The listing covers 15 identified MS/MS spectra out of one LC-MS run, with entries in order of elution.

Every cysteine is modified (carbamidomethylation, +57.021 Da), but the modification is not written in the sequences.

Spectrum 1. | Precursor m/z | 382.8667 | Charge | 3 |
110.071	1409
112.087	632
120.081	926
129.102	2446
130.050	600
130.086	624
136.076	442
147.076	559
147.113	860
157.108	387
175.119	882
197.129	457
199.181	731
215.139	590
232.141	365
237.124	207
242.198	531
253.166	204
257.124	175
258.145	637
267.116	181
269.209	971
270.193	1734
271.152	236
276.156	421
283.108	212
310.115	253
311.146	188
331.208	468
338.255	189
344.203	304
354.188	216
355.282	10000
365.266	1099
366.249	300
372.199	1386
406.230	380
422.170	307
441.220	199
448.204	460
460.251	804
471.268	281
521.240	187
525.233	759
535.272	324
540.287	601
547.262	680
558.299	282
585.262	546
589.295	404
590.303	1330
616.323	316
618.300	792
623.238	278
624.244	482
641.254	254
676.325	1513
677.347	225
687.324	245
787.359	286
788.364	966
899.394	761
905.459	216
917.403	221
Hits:
1) RNTVSEEVGR (confidence 99%)
Identified fragments: y1 (175.119), y2 (232.141), y3 (331.208), y4 (460.251), y5 (589.295), y6 (676.325), b2 (271.152), b3 (372.199), b4 (471.268), b5 (558.299), y1-18 (157.108), b3-18 (354.188), b5-18 (540.287), a3 (344.203), immonium R-17 (112.087)

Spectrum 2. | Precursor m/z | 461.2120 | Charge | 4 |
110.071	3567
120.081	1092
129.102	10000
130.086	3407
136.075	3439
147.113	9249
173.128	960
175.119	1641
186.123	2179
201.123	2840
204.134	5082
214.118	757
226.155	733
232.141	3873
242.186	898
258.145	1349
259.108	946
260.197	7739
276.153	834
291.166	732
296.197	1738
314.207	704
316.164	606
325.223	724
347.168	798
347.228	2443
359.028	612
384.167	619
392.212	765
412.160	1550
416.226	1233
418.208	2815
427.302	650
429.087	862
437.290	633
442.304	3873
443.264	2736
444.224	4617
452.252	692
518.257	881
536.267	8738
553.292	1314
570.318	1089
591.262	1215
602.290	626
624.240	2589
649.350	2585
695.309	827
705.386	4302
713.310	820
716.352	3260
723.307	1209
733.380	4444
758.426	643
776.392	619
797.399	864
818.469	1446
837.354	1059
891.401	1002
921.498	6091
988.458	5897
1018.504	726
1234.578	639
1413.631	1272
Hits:
1) QYHPDVNPGDKDAEEK (confidence 90%)
Identified fragments: y1 (147.113), y2 (276.153), y5 (591.262), y8 (891.401), y9 (988.458), y13 (1413.631), y1-18 (129.102), y1-17 (130.086), y2-18 (258.145), b3-17 (412.160), b5-17 (624.240), b6-17 (723.307), b7-17 (837.354), immonium H (110.071), immonium Y (136.075)

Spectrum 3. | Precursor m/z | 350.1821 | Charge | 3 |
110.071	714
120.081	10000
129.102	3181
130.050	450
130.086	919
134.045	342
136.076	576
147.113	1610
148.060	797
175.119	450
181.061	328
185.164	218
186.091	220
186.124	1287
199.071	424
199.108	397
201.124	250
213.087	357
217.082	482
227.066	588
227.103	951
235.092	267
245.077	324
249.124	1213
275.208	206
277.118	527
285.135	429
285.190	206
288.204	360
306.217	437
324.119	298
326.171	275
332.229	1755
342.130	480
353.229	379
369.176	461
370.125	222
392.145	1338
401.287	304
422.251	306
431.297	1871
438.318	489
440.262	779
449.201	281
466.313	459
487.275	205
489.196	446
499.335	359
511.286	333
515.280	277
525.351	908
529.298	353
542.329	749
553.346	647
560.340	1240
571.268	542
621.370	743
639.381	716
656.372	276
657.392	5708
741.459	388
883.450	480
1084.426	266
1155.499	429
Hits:
1) FEDPEVGKK (confidence 99%)
Identified fragments: y1 (147.113), y2 (275.208), y3 (332.229), y4 (431.297), y5 (560.340), y6 (657.392), b2 (277.118), b3 (392.145), b4 (489.196), y1-18 (129.102), y1-17 (130.086), y5-18 (542.329), y6-18 (639.381), y8-18 (883.450), a2 (249.124), GK internal (186.124), PE-28 internal (199.108), DP internal (213.087), ED-28 internal (217.082), ED-18 internal (227.066), PE internal (227.103), ED internal (245.077), VGK internal (285.190), EDP-18 internal (324.119), PEV internal (326.171), EDP internal (342.130), PEVGK internal (511.286), immonium F (120.081)

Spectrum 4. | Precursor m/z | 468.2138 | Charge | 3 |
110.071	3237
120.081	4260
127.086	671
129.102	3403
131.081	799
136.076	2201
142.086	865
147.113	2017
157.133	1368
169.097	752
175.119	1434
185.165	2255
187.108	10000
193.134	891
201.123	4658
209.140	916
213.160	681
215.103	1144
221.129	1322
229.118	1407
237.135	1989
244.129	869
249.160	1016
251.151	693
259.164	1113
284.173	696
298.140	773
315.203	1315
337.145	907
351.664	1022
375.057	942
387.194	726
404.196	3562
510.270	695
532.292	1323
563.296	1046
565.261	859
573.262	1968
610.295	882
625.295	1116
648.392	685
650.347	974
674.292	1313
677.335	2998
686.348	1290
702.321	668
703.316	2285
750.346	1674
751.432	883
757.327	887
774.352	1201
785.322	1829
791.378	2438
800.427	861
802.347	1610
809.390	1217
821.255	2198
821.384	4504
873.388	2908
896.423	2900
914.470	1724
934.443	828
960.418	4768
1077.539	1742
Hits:
1) DVDLSAQM[Oxidation]NEHK (confidence 99%)
Identified fragments: y1 (147.113), y2 (284.173), y5 (674.292), y6 (802.347), y7 (873.388), y8 (960.418), b2 (215.103), y1-18 (129.102), y5-64 (610.295), y6-17 (785.322), y7-64 (809.390), y8-64 (896.423), a2 (187.108), immonium H (110.071)

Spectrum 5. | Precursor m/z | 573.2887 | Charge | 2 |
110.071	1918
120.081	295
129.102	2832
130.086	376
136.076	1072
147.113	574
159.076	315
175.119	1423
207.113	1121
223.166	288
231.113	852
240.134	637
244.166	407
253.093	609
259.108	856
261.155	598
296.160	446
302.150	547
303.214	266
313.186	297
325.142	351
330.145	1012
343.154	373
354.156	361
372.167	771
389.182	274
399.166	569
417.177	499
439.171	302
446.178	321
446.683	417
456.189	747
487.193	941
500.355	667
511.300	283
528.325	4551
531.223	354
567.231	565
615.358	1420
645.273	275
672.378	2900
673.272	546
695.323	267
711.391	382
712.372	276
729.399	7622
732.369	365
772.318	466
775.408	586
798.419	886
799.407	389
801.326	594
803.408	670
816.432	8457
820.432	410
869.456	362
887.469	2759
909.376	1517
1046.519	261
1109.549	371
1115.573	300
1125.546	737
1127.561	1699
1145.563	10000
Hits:
1) [Gln->pyro-Glu]-QFASGGSPQKR (confidence 99%)
Identified fragments: y1 (175.119), y2 (303.214), y4 (528.325), y5 (615.358), y6 (672.378), y7 (729.399), y8 (816.432), y9 (887.469), b2 (259.108), b3 (330.145), b4 (417.177), b6 (531.223), y4-17 (511.300), y7-18 (711.391), y7-17 (712.372), y8-18 (798.419), y8-17 (799.407), y9-18 (869.456), b4-18 (399.166), b5-18 (456.189), a2 (231.113), a3 (302.150), a4 (389.182), p (1145.563), AS internal (159.076), immonium F (120.081)

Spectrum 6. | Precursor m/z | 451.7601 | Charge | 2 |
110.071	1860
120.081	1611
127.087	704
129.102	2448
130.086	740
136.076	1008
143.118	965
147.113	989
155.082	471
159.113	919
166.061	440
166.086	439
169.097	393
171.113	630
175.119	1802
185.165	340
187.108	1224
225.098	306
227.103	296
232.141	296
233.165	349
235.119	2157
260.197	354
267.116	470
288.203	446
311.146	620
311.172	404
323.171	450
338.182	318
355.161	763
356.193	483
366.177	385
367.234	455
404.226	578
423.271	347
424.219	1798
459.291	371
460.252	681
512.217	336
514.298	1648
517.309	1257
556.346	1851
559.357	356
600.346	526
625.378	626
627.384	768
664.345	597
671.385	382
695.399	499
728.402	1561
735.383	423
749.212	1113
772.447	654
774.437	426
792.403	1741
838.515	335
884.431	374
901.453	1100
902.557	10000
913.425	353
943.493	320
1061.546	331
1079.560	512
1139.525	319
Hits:
1) M[Oxidation]KIPELR (confidence 90%)
Identified fragments: y1 (175.119), y2 (288.203), y4 (514.298), y5 (627.384), b6 (728.402), b6-17^2 (356.193)

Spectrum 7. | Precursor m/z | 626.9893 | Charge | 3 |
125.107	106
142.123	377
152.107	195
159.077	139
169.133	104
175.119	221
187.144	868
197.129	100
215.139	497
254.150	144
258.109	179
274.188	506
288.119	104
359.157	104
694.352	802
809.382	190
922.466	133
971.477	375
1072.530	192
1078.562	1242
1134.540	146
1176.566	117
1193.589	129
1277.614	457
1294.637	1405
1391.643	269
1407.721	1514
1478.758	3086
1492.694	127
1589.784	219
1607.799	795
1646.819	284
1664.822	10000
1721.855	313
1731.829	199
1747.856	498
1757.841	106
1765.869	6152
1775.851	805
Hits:
1) LTGEAITDRLDYQEVR (confidence 99%)
Identified fragments: y1 (175.119), y2 (274.188), y5 (694.352), y6 (809.382), y7 (922.466), y8 (1078.562), y9 (1193.589), y10 (1294.637), y11 (1407.721), y12 (1478.758), y13 (1607.799), y14 (1664.822), y15 (1765.869), b2 (215.139), y9-17 (1176.566), y10-17 (1277.614), y13-18 (1589.784), y14-18 (1646.819), y15-18 (1747.856), b2-18 (197.129), b3-18 (254.150), a2 (187.144), TG internal (159.077), QE internal (258.109), TGE internal (288.119), TGEA internal (359.157)

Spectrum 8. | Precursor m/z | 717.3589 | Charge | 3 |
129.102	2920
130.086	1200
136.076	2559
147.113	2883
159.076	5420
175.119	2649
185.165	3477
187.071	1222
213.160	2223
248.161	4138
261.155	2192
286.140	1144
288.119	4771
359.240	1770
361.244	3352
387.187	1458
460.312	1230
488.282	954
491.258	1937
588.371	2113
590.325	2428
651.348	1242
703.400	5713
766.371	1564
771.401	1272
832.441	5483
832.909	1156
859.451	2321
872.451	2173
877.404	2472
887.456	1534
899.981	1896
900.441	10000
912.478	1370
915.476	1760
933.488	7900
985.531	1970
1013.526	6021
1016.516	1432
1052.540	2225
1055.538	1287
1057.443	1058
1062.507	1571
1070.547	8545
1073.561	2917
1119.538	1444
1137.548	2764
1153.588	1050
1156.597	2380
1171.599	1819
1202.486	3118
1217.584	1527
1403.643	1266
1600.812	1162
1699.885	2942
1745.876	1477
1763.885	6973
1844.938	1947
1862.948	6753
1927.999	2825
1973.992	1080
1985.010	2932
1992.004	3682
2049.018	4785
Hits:
1) TGEVVREELGM[Oxidation]TEDQVLTK (confidence 99%)
Identified fragments: y1 (147.113), y2 (248.161), y3 (361.244), y4 (460.312), y5 (588.371), y6 (703.400), y7 (832.441), y8 (933.488), y10 (1137.548), y14^2 (832.909), y15 (1763.885), y16 (1862.948), y17 (1992.004), y18 (2049.018), b2 (159.076), b3 (288.119), b4 (387.187), b7 (771.401), b8 (900.441), b9 (1013.526), b10 (1070.547), b11 (1217.584), y1-18 (129.102), y1-17 (130.086), y8-18 (915.476), y9-18 (1062.507), y10-18 (1119.538), y14-64 (1600.812), y15-64 (1699.885), y15-18 (1745.876), y16-18 (1844.938), y17-64 (1927.999), y17-18 (1973.992), y18-64 (1985.010), b10-18 (1052.540), b11-64 (1153.588), a8 (872.451), a9 (985.531), VL-28 internal (185.165), GE internal (187.071), VL internal (213.160), GEV internal (286.140)

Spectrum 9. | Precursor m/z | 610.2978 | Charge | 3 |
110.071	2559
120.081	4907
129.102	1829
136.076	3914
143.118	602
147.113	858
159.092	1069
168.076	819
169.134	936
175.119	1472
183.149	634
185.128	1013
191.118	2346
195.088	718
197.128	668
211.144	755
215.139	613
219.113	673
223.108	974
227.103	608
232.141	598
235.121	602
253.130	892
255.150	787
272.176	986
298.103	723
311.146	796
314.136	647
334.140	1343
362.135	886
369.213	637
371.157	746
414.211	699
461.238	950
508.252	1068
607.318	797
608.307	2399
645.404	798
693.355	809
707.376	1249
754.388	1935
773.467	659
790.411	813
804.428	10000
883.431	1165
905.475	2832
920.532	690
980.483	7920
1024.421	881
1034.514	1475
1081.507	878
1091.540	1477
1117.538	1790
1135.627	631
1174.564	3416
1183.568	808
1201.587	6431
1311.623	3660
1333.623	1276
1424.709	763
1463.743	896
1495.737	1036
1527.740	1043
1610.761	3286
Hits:
1) AFDAIHGHPEFVFEGR (confidence 99%)
Identified fragments: y1 (175.119), y2 (232.141), y4 (508.252), y5 (607.318), y6 (754.388), y7 (883.431), y8 (980.483), y9 (1117.538), y10 (1174.564), y11 (1311.623), y12 (1424.709), y13 (1495.737), y14 (1610.761), b2 (219.113), b3 (334.140), a2 (191.118), immonium H (110.071), immonium F (120.081)
Probable co-eluting peptide: WLGGM[Oxidation]MTNFQTIQKR (3+, m/z 609.64): b4 (414.211), y5 (645.404), y6 (773.467), y7 (920.532), y9 (1135.627), y13 (1527.740)

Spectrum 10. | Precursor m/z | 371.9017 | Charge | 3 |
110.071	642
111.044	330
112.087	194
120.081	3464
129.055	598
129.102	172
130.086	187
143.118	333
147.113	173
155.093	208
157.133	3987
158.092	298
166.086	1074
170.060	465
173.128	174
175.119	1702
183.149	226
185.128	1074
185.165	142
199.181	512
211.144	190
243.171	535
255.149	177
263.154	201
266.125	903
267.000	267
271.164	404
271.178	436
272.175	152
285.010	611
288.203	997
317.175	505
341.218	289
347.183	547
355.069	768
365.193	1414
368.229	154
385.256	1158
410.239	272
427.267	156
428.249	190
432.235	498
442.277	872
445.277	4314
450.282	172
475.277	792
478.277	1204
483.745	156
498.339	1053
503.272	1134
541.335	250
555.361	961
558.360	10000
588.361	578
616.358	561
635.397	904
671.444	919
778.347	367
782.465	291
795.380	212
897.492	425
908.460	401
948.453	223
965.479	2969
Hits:
1) RFQAILPLR (confidence 99%)
Identified fragments: y1 (175.119), y2 (288.203), y3 (385.256), y4 (498.339), b3 (432.235), b4 (503.272), b5 (616.358), y1-17 (158.092), y2-17 (271.178), y3-17 (368.229), a4 (475.277), a5 (588.361), immonium R-17 (112.087), immonium F (120.081)

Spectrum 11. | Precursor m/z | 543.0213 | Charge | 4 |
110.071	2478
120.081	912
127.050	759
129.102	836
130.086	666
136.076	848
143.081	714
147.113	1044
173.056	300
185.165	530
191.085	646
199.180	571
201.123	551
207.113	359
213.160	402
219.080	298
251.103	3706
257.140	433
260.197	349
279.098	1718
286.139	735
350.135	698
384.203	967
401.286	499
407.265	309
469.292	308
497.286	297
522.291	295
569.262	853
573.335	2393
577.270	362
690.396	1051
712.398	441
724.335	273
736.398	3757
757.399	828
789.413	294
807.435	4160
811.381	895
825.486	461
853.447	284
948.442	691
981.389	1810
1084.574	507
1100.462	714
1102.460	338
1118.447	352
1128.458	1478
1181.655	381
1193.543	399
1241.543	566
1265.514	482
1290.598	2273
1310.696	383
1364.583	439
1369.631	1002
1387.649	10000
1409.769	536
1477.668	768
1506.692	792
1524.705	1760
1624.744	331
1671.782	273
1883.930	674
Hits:
1) GDIIVFHPPSSAHSSDDFIK (confidence 99%)
Identified fragments: y1 (147.113), y2 (260.197), y3 (407.265), y4 (522.291), y7 (811.381), y8 (948.442), y11 (1193.543), y12 (1290.598), y13 (1387.649), y14 (1524.705), y15 (1671.782), y17 (1883.930), b2 (173.056), b3 (286.139), y1-18 (129.102), y1-17 (130.086), y13-18 (1369.631), y14-18 (1506.692), VFH internal (384.203), IVFH internal (497.286), PPSSAH internal (577.270), immonium H (110.071), immonium F (120.081)

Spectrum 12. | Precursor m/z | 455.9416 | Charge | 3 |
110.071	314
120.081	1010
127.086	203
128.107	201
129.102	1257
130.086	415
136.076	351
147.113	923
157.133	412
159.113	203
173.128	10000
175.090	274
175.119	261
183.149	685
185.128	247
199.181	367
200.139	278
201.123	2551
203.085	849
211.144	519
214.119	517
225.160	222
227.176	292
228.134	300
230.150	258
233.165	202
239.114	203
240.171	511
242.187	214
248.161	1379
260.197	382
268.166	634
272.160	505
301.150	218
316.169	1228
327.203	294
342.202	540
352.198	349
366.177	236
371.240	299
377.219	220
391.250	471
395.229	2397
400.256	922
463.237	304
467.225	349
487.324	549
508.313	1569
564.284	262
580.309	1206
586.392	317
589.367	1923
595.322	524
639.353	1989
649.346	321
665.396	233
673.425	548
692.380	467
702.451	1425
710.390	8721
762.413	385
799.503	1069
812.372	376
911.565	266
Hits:
1) LTHLDISVNIIK (confidence 90%)
Identified fragments: y1 (147.113), y2 (260.197), y4 (487.324), y5 (586.392), y6 (673.425), b3 (352.198), b5 (580.309), y1-18 (129.102), y1-17 (130.086), y2-18 (242.187), b7-18 (762.413), immonium H (110.071)
Probable co-eluting peptide: SLAMIFTK (2+, m/z 455.76): b2 (201.123), y2 (248.161), b3 (272.160), y3 (395.229), y4 (508.313), y5 (639.353), y6 (710.390)

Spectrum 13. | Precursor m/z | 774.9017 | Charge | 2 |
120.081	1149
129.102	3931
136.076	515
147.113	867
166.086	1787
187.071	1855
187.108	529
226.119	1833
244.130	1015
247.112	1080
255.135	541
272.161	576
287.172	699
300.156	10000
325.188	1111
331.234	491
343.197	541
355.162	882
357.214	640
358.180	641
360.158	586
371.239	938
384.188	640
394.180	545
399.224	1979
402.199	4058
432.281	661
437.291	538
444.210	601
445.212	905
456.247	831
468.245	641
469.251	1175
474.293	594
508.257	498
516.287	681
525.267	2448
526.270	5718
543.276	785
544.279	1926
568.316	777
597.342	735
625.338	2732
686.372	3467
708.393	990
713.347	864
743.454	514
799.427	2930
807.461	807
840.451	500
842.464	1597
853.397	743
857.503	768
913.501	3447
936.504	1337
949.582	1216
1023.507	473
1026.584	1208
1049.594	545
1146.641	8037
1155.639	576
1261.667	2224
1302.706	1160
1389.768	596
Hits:
1) VM[Oxidation]FELAGVPEEIAK (confidence 99%)
Identified fragments: y1 (147.113), y3 (331.234), y6 (686.372), y8 (842.464), y9 (913.501), y10 (1026.584), y11 (1155.639), y12 (1302.706), b2 (247.112), b3 (394.180), y1-18 (129.102), immonium F (120.081)
Probable co-eluting peptide: TGKDPIEVFETALK (2+, m/z 774.42): b3 (287.172), b4 (402.199), y4 (432.281), y6 (708.393), y7 (807.461), b8 (840.451), y8 (936.504), y9 (1049.594), y10 (1146.641), y11 (1261.667), y12 (1389.768)

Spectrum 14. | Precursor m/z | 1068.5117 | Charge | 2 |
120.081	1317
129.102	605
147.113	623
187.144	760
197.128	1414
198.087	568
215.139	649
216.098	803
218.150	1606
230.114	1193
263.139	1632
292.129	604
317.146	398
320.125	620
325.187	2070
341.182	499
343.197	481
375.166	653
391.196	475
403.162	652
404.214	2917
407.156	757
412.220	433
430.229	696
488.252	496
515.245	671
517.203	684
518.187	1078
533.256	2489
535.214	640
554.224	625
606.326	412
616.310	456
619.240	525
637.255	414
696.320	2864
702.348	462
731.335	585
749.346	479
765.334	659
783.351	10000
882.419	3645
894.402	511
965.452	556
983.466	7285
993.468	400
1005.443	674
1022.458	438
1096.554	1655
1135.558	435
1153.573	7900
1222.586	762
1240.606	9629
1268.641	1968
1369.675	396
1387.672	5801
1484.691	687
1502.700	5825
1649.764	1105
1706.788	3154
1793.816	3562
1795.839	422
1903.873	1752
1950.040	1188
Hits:
1) LTQSGFDFSGLTVSYEGEAK (confidence 99%)
Identified fragments: y1 (147.113), y2 (218.150), y4 (404.214), y5 (533.256), y6 (696.320), y7 (783.351), y8 (882.419), y10 (1096.554), y12 (1240.606), y13 (1387.672), y14 (1502.700), y15 (1649.764), y16 (1706.788), y17 (1793.816), b2 (215.139), b3 (343.197), b4 (430.229), b7 (749.346), y1-18 (129.102), y5-18 (515.245), y7-18 (765.334), y12-18 (1222.586), y13-18 (1369.675), y14-18 (1484.691), y18-18 (1903.873), b2-18 (197.128), b3-18 (325.187), b4-18 (412.220), b6-18 (616.310), b7-18 (731.335), b10-18 (1022.458), a2 (187.144), QS-18 internal (198.087), QS internal (216.098), TQ internal (230.114), SGF internal (292.129), TQS internal (317.146), GFD internal (320.125), SGFD internal (407.156), immonium F (120.081)

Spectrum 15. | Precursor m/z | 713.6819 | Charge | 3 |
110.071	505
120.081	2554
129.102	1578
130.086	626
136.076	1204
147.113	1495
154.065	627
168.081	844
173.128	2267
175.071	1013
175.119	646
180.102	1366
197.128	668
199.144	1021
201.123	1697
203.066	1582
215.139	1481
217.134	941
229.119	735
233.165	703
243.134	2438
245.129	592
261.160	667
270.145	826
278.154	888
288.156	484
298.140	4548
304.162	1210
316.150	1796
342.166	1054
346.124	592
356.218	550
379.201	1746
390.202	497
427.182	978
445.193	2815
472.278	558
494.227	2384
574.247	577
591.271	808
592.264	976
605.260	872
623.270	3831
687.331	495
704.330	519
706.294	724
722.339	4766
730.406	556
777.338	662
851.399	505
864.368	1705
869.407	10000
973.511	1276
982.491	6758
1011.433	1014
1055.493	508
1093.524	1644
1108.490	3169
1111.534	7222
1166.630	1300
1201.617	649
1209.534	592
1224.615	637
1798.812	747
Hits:
1) SLAEGVM[Oxidation]LLTPFSADATDER (confidence 99%)
Identified fragments: y1 (175.119), y2 (304.162), y5 (591.271), y6 (706.294), y7 (777.338), y8 (864.368), y9 (1011.433), y10 (1108.490), y11 (1209.534), b2 (201.123), b7 (704.330), y5-17 (574.247), a2 (173.128), immonium F (120.081)
Probable co-eluting peptide: DSIELFVEDTMK (2+, m/z 713.84): y1 (147.113), b2 (203.066), y2 (278.154), b3 (316.150), y3 (379.201), b4 (445.193), y4 (494.227), y5 (623.270), y6 (722.339), y7 (869.407), y8 (982.491), y9 (1111.534), y10 (1224.615)

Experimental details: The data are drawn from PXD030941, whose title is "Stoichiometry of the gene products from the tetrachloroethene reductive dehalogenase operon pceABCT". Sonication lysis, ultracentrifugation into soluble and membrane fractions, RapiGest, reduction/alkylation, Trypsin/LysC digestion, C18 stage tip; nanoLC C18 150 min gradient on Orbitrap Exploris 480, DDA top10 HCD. The digesting enzyme was trypsin. The spectra were recorded on Orbitrap Exploris 480.